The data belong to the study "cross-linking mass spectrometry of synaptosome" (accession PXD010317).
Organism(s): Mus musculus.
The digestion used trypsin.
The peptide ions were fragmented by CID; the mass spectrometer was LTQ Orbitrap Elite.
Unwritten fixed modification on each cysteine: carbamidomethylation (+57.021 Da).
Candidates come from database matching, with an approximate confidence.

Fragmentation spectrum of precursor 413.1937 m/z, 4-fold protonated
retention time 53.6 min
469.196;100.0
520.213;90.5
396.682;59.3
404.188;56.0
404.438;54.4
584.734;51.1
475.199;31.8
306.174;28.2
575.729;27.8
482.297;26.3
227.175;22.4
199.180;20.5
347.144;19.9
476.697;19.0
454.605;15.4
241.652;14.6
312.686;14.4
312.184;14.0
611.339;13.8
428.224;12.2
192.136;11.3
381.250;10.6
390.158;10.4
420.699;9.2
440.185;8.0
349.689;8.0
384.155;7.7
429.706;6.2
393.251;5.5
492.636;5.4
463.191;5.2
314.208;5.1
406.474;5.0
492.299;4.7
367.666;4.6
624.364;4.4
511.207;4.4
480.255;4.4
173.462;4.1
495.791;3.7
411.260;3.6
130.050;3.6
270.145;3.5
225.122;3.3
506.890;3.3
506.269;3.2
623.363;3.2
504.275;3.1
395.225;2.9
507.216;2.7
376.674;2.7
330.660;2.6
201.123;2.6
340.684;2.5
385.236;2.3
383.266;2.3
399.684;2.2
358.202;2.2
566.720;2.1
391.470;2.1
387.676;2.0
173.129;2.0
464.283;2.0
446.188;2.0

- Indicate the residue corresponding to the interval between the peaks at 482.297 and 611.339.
  The separation is 129.042, consistent with glutamate (E) at residue mass 129.043.

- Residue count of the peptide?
  14 amino acid residues.

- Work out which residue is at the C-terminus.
  That is arginine (R).

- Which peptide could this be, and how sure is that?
  #1 LLSPAESCPMDHHR (99%)

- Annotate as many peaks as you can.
  173.129 → int LS-CO
199.180 → a2
201.123 → int LS
225.122 → y3^2+
227.175 → b2
314.208 → b3
347.144 → y8^3+
383.266 → a4
387.676 → y6-H2O^2+
390.158 → y9^3+
393.251 → b4-H2O
396.682 → y6^2+
411.260 → b4
446.188 → y11^3+
464.283 → b5-H2O
475.199 → y12^3+
476.697 → y7^2+
482.297 → b5
511.207 → y8-H2O^2+
520.213 → y8^2+
575.729 → y9-H2O^2+
584.734 → y9^2+
611.339 → b6

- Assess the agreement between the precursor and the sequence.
  Error +0.4 ppm vs. calculated m/z 413.1935.

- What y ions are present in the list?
  y3, y6, y7, y8, y9, y11 and y12.

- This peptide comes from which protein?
  Disks large-associated protein 2 (Dlgap2, Q8BJ42), residues 124 to 137.

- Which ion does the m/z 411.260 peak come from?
  Identity of m/z 411.260: b4 - the first 4 residues (LLSP), charge 1+.